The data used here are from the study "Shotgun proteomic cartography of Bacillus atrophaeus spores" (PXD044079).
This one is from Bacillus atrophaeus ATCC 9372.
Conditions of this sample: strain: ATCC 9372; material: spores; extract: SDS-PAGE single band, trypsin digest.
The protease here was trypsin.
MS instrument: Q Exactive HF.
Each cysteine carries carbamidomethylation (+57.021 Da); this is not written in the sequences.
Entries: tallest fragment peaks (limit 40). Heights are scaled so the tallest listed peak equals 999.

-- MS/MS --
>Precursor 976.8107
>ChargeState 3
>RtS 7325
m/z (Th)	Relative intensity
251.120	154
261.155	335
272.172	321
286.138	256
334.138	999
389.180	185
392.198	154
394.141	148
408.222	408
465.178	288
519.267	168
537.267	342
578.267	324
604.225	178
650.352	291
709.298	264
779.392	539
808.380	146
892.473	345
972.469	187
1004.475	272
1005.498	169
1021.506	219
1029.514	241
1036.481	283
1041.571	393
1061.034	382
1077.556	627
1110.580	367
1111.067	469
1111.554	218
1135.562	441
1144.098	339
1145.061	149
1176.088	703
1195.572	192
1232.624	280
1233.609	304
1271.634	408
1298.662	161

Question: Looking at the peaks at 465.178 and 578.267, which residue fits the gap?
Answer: The gap amounts to 113.089; the matching residue is leucine or isoleucine (L/I) at residue mass 113.084.

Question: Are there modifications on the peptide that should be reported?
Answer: Yes, namely oxidation on M12.

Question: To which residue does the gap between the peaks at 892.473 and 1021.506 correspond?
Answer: A gap of 129.033 fits glutamate (E), residue mass 129.043.

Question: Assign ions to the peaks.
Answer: b3 at 334.138, y19^2 at 1176.088, b9 at 1077.556, y6 at 779.392, y9 at 1135.562, y3 at 408.222, y17^2 at 1061.034, y18^2 at 1110.580, y7 at 892.473, y4 at 537.267, y2 at 261.155, b5 at 578.267, y5 at 650.352, b4 at 465.178, y20^2 at 1232.624, y16^2 at 1004.475, b6 at 709.298, y8 at 1021.506, int PTM(+15.99)EE at 604.225, int FML at 392.198, int DFM at 394.141, b7 at 808.380

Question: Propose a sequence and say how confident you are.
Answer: ADFMLMVLRPTM(+15.99)EELNEIELEFNK (high, 99%)

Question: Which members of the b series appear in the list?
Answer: b3, b4, b5, b6, b7 and b9.

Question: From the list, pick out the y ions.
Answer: y2, y3, y4, y5, y6, y7, y8, y9, y16, y17, y18, y19 and y20.

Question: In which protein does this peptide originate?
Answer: Coproheme decarboxylase (chdC, A0ABN3ZEB8), residues 74 to 97.

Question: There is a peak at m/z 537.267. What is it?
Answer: The peak at m/z 537.267 belongs to y4, i.e. the last 4 residues (EFNK), charge 1+.